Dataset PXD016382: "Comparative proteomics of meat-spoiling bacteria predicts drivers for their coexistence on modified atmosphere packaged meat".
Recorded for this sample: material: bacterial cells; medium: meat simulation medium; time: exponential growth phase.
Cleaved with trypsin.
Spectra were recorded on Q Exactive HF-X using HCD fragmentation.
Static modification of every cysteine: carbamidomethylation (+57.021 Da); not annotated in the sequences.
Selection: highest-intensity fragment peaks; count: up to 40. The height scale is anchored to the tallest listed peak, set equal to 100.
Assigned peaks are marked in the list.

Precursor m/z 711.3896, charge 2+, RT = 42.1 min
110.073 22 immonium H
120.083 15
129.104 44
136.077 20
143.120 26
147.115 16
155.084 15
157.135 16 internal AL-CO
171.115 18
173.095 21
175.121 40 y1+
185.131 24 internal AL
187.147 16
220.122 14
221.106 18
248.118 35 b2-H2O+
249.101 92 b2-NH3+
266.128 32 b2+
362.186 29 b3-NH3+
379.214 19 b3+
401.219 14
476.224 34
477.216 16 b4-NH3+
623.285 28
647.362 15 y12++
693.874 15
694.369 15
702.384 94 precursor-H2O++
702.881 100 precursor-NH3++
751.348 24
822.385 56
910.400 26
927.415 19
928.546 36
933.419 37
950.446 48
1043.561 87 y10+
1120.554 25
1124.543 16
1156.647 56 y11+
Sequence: QHLN(+0.98)GEQALALAR
Confidence: probable, 85%
Modifications: deamidation on N4
Formula: C60H100N20O20
Calculated mass: 1420.7423 Da
Cleavages seen: 4 of 12
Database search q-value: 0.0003
Order taken from the database: N4-A12